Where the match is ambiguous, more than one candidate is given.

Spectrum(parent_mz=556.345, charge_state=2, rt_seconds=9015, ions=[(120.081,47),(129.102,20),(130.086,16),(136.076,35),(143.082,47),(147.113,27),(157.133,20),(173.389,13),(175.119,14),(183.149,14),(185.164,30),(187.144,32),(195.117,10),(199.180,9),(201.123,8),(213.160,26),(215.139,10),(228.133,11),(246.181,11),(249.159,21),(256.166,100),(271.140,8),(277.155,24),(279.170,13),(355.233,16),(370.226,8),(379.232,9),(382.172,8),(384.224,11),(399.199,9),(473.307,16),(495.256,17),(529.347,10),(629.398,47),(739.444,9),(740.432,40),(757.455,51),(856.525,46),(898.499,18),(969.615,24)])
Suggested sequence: (+43.01)-VLVQGVNIVK, probability 90%
Mods: carbamylation on the N-terminus
Matched intensity: 62%
Cleavages seen: 7 of 9
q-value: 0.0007
Annotated peaks: 256.17 b2 | 757.46 y7 | 143.08 b1 | 629.40 y6 | 856.53 y8 | 740.43 y7-NH3 | 185.16 LV-CO internal | 147.11 y1 | 213.16 LV internal | 969.62 y9 | 129.10 y1-H2O | 473.31 y4 | 355.23 b3 | 130.09 y1-NH3 | 246.18 y2 | 228.13 VQ internal | 384.22 VQGV internal | 399.20 QGVN internal | 379.23 y7++ | 271.14 GVN internal

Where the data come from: Label-free metaproteomics of stool microbes from healthy volunteers and ulcerative colitis patients, run in parallel with 16S rRNA sequencing, to find proteins differing between the groups. A subset of samples was also enriched with a biotinylated fluorophosphonate probe to profile active serine hydrolases. Sample conditions: organism: human gut microbiota; material: fecal microbes (stool). Proteins were digested with trypsin. Spectra from Orbitrap Fusion, fragmentation method HCD.